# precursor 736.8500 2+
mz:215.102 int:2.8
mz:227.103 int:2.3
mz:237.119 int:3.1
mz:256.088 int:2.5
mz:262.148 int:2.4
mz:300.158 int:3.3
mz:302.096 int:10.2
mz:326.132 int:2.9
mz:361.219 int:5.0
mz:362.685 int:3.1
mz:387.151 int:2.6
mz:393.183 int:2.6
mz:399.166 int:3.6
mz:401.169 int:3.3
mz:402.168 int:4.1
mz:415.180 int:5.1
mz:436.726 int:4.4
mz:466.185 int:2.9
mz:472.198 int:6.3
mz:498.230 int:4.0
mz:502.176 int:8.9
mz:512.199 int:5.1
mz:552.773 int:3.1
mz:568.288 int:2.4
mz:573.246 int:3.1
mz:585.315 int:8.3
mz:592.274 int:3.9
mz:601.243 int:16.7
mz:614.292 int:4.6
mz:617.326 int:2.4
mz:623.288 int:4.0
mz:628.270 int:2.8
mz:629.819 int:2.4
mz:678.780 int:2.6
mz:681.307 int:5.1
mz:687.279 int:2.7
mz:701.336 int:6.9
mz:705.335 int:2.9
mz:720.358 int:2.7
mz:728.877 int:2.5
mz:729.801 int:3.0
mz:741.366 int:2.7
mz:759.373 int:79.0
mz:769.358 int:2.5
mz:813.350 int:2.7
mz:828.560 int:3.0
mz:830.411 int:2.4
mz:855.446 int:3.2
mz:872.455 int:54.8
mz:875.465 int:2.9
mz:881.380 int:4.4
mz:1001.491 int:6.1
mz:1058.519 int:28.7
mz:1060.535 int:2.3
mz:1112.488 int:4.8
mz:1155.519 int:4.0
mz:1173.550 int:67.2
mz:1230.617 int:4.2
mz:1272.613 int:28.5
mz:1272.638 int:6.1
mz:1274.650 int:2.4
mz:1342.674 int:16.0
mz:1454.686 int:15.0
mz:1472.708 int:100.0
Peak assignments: 262.15 y2 +SR, 361.22 y3 +V, 585.32 y5 +SH, 759.37 y7 +SS, 872.46 y8 +I, 436.73 y8²⁺, 1001.49 y9 +E, 1058.52 y10 +G, 1173.55 y11 +D, 1272.61 y12 +V, 701.34 y13²⁺ +E, 300.16 b3 +AEV, 415.18 b4 +D, 472.20 b5 +G, 601.24 b6 +E, 1112.49 b11, 568.29 y5-NH3, 741.37 y7-H2O, 855.45 y8-NH3, 1155.52 y11-H2O, 573.25 a6, 215.10 internal-VD, 302.10 internal-DGE, 401.17 internal-EVDG
Rank 1: AEVDGEISSSHVSR
ID confidence: very high
Modified residues: none
Calculated mass: 1471.6903 Da
Explained intensity: 58%
Bond coverage: 10 of 13
Observed mass: 1471.685 Da

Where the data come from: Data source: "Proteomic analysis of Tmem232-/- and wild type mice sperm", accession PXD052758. Derived from Mus musculus. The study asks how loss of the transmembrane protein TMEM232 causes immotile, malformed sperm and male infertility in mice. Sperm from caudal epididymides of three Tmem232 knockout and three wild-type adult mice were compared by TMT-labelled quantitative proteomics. Conditions of this sample: material: sperm from caudal epididymis; time: 8 weeks old; multiplexed genotypes: Tmem232 knockout and wild type. Proteolysis: trypsin. Acquisition was done on timsTOF Pro. Where isotope peaks gave a fragment's charge, it was converted to its singly charged m/z.